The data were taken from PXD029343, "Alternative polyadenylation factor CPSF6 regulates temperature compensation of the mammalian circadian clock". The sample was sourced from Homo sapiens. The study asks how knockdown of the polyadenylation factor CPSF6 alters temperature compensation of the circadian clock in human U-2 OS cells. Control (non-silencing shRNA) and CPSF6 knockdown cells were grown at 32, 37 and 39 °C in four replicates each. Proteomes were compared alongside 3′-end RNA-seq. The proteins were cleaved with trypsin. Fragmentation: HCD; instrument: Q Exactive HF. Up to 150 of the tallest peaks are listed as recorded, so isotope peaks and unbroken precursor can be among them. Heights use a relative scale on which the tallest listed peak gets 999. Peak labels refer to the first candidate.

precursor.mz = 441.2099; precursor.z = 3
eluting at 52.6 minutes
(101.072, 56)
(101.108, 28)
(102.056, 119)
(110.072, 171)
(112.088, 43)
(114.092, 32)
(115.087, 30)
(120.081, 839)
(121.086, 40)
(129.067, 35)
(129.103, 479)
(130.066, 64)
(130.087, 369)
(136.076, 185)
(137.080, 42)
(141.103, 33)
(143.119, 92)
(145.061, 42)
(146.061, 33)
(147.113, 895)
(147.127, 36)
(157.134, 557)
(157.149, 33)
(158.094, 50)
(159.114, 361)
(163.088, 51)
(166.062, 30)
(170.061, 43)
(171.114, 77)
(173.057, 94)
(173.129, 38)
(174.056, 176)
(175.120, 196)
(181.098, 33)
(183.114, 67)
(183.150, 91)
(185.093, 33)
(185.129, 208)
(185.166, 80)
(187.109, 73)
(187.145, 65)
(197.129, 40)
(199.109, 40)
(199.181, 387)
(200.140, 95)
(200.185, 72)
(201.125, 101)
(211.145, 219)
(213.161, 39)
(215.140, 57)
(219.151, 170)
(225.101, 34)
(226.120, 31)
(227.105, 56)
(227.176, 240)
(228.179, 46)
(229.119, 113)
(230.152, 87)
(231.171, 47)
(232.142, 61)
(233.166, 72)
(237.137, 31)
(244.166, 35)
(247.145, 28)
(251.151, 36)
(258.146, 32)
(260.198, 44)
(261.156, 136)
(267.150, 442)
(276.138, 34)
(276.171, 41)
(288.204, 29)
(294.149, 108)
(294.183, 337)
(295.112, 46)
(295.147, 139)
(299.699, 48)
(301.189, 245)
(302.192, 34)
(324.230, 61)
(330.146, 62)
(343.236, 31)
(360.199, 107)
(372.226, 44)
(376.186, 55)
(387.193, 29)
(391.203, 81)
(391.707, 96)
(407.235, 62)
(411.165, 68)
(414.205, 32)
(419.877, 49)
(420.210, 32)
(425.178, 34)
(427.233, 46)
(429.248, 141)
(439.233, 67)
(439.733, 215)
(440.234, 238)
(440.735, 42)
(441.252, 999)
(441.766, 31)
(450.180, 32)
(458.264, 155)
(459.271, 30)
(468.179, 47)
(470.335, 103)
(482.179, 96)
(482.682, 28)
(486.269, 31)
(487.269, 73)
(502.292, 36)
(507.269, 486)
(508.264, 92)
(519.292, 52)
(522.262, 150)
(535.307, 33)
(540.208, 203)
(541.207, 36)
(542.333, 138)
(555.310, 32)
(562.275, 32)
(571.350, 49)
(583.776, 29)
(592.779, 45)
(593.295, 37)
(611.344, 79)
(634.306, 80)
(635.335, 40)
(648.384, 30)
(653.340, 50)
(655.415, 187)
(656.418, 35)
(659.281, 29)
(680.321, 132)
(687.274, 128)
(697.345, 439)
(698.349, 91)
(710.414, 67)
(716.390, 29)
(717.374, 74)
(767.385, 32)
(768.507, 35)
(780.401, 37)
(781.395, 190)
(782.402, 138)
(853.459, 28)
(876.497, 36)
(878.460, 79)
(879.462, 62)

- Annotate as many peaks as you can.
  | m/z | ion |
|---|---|
| 147.113 | y1 |
| 294.149 | y2 |
| 407.235 | y3 |
| 522.262 | y4 |
| 391.707 | y6++ |
| 411.165 | b4 |
| 540.208 | b5 |
| 687.274 | b6 |
| 129.103 | y1-H2O |
| 130.087 | y1-NH3 |
| 230.152 | y2-CH4SO |
| 276.138 | y2-H2O |
| 343.236 | y3-CH4SO |
| 458.264 | y4-CH4SO |
| 571.350 | y5-CH4SO |
| 659.281 | a6 |
| 419.877 | parent-CH4SO+++ |
| 376.186 | FLD internal |
| 425.178 | SHAE internal |
| 101.108 | imm K |
| 102.056 | imm E |
| 110.072 | imm H |
| 120.081 | imm F |
| 121.086 | imm F 13C |
| 420.210 | parent-CH4SO+++ 13C |
| 459.271 | y4-CH4SO 13C |
| 541.207 | b5 13C |

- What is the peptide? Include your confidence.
  #1 N[Deamidated]SHAEFLDIM[Oxidation]K | good, 95%

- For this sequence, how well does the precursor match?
  Calculated m/z: 441.2079; error: +4.4 ppm.

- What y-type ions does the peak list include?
  y1, y2, y3, y4 and y6.

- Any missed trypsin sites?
  No missed sites.

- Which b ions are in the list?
  b4, b5 and b6.